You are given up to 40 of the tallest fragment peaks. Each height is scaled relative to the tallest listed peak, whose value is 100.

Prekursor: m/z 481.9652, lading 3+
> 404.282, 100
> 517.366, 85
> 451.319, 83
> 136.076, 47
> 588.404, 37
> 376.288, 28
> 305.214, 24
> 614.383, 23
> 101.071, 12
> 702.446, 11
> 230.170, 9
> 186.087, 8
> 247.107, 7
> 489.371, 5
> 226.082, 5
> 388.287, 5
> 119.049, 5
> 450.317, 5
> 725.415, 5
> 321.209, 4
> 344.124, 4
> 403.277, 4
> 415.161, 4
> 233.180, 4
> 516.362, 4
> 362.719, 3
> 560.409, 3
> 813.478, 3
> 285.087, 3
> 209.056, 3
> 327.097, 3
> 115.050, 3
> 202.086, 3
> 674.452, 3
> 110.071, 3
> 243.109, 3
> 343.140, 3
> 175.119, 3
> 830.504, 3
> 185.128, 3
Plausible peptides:
1. [+304.2071]-VLANQYK[+304.2071], probability 99%
Modifications: a TMTpro tag on the N-terminus and a TMTpro tag on K7
Bonds covered: 6 of 6
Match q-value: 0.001
Organism: Homo sapiens
Observed mass: 1442.874 Da
Fragment assignments: 101.071 (Q immonium), 136.076 (Y immonium), 185.128 (LA internal), 186.087 (AN internal), 243.109 (NQ internal), 305.214 (cleaved tag), 376.288 (a1), 404.282 (b1), 451.319 (y1), 489.371 (a2), 517.366 (b2), 560.409 (a3), 588.404 (b3), 614.383 (y2), 674.452 (a4), 702.446 (b4), 725.415 (y3-NH3), 813.478 (b5-NH3), 830.504 (b5)

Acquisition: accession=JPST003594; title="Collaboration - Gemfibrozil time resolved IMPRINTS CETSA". Origin (species): Homo sapiens. Conditions of this sample: strain: PC3; fraction: 17. The digestion used trypsin. The instrument was Q Exactive, and the fragmentation method was HCD.